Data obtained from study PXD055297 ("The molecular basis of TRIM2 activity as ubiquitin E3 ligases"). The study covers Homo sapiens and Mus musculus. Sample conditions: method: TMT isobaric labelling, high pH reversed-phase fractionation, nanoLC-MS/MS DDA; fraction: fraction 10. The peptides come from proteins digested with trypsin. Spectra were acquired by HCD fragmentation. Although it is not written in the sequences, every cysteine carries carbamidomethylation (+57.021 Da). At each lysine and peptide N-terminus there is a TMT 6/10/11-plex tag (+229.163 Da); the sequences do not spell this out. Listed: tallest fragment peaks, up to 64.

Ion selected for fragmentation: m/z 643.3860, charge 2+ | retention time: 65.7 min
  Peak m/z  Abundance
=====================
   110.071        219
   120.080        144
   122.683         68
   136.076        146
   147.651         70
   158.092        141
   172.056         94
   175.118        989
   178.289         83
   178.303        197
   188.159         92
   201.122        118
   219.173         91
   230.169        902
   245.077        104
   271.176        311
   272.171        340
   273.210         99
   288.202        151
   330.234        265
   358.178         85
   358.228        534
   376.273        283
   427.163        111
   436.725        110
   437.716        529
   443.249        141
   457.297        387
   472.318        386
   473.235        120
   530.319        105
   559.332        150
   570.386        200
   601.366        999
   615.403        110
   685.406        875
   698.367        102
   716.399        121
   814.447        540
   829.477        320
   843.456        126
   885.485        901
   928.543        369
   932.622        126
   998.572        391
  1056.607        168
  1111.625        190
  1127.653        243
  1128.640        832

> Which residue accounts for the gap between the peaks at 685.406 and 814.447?
The gap amounts to 129.041; the matching residue is glutamate (E) at residue mass 129.043.

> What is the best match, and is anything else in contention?
QVLDEALLR, 99%

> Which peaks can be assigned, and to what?
158.09  y1-NH3
175.12  y1
230.17  tag ion
245.08  int DE
271.18  y2-NH3
288.20  y2
330.23  a1
358.23  b1
457.30  b2
472.32  y4
570.39  b3
601.37  y5
685.41  b4
716.40  y6
814.45  b5
829.48  y7
885.49  b6
928.54  y8
998.57  b7

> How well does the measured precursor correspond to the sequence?
Error -2.3 ppm vs. calculated m/z 643.3875.